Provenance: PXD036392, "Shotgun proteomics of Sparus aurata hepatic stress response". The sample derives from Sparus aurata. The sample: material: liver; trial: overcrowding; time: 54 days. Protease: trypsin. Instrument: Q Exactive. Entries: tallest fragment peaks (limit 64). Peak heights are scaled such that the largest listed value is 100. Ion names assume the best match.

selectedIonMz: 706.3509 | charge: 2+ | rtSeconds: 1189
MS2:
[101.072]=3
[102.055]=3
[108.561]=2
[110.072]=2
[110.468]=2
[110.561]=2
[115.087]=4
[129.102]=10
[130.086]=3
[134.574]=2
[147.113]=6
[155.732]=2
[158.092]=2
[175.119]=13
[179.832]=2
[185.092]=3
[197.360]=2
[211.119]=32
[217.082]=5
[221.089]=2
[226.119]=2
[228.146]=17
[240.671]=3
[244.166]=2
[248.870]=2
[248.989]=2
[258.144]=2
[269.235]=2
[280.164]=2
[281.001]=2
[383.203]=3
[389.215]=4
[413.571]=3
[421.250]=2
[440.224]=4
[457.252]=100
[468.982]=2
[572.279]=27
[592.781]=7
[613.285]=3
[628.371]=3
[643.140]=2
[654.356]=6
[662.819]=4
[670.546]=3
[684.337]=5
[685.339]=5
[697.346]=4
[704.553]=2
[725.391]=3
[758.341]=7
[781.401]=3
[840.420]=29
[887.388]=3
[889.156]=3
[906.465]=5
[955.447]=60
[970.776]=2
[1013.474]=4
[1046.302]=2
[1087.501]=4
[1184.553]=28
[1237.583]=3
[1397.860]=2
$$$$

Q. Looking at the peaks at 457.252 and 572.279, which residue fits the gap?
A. Delta = 115.027; match: aspartate (D) (residue mass 115.027).

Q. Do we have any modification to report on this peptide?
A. No reportable modification.

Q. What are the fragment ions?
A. y1 +R 175.12, y4 +GPQ 457.25, y5 +D 572.28, y7 +AD 758.34, y8 +E 887.39, y10 +TV 1087.50, y11 +P 1184.55, y11 2+ 592.78, b2 +AR 228.15, b6 654.36, b7 +A 725.39, b8 +D 840.42, b9 +D 955.45, b12 +GPQ 1237.58, y1-NH3 158.09, y3-NH3 383.20, y4-NH3 440.22, b2-NH3 211.12, prec-H2O 2+ 697.35, internal PQ 226.12, internal PTVEAD 613.29, imm. Q 101.07, imm. E 102.06

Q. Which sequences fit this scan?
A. ARPTVEADDGPQR
Confidence in the match: 99%
Other candidates: none in contention

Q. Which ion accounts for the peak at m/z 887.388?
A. The ion observed at m/z 887.388 is y8. It represents the last 8 residues (EADDGPQR), charge 1+.